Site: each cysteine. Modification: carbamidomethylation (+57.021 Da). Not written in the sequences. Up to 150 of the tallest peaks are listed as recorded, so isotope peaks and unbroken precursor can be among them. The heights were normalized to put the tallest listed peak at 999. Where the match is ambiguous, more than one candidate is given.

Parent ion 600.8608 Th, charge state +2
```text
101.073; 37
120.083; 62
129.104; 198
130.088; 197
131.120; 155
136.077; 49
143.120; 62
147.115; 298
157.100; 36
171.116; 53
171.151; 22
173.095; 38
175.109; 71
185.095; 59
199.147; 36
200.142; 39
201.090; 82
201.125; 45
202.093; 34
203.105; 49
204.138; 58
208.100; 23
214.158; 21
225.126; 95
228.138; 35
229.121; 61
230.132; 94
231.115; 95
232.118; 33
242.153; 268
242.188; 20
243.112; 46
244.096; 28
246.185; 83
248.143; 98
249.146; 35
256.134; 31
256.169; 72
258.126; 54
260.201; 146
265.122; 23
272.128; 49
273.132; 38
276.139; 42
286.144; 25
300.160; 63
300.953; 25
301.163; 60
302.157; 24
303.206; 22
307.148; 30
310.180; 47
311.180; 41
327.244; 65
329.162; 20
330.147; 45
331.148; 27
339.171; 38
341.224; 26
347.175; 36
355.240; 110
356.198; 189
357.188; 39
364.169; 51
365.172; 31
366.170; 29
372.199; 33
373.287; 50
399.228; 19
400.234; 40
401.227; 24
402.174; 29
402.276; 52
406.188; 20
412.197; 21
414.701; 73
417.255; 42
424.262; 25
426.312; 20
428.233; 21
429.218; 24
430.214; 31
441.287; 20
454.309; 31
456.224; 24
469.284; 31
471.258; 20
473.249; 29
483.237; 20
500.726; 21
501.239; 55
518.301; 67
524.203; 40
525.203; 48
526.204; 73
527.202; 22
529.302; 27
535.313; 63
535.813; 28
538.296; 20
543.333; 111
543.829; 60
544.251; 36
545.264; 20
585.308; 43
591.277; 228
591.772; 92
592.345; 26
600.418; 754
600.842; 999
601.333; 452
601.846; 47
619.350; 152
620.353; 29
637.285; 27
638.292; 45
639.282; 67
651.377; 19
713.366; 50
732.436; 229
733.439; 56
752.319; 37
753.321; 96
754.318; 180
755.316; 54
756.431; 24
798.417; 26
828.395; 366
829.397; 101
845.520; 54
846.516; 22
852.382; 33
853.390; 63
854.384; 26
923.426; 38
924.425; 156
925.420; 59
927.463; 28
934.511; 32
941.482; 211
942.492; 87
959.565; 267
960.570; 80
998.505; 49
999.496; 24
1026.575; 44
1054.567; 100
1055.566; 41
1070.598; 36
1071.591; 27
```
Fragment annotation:
147.115	y1
204.138	y2
303.206	y3
417.255	y4
518.301	y5
619.350	y6
310.180	y6²⁺
732.436	y7
845.520	y8
959.565	y9
242.153	b2
356.198	b3
469.284	b4
129.104	y1-H2O
130.088	y1-NH3
1070.598	y10-NH3
535.313	y10-H2O²⁺
225.126	b2-NH3
339.171	b3-NH3
214.158	a2
441.287	a4
592.345	p-NH3²⁺
341.224	int. NIL
101.073	imm Q
535.813	y10-H2O²⁺+i
620.353	y6+i
733.439	y7+i
960.570	y9+i
Potential peptides: {"IQNILTTNVGK": "99%"}
PTMs: none
Precursor mass error: +16.4 ppm
Explained intensity: 24%
Bond coverage: 9 of 10
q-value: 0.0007
Looks chimeric with: QFAVDICGCK, charge 2, m/z 599.28; its peaks: b2 276.139, y2 307.148, b3 347.175, y3 364.169, y4 524.203, y5 637.285, y6 752.319

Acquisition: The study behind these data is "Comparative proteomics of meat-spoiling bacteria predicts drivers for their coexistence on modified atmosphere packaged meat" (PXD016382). Conditions of this sample: material: bacterial cells; medium: meat simulation medium; time: exponential growth phase. Protein digestion was performed with trypsin. Mass spectrometer Q Exactive HF-X, fragmentation HCD.